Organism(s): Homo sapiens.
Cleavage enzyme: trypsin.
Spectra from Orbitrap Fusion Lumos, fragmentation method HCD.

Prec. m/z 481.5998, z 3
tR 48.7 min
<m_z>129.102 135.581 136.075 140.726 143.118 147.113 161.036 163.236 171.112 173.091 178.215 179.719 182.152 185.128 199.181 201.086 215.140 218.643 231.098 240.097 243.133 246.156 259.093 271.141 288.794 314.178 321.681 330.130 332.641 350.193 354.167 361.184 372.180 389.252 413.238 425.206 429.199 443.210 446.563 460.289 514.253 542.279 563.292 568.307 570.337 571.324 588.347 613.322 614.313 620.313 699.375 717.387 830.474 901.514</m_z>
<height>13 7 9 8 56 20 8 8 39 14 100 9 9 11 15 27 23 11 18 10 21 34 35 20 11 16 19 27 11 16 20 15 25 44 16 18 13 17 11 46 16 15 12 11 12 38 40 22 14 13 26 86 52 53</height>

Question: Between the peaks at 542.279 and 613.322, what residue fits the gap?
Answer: The two peaks differ by 71.043; this matches alanine (A), residue mass 71.037.

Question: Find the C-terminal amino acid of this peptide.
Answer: Lysine [K].

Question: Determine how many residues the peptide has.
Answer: Number of residues: 12.

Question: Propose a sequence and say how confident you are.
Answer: VAEELALEQAK[GG]K
Estimated confidence: secure

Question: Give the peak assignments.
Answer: 129.10 = y1-H2O+; 143.12 = a2+; 147.11 = y1+; 171.11 = b2+; 173.09 = int AE-CO; 185.13 = int LA; 201.09 = int AE; 215.14 = int EL-CO; 231.10 = int EE-CO; 243.13 = int EL; 259.09 = int EE; 330.13 = int AEE; 350.19 = y5-H2O++; 354.17 = int EEL-H2O; 372.18 = int EEL; 389.25 = y2+; 429.20 = b4+; 460.29 = y3+; 542.28 = b5+; 570.34 = y4-H2O+; 571.32 = y4-NH3+; 588.35 = y4+; 613.32 = b6+; 699.38 = y5-H2O+; 717.39 = y5+; 830.47 = y6+; 901.51 = y7+

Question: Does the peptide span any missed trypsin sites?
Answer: The peptide contains none.

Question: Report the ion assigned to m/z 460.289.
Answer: Peak m/z 460.289 -> y3+: the last 3 residues (AKK), charge 1+.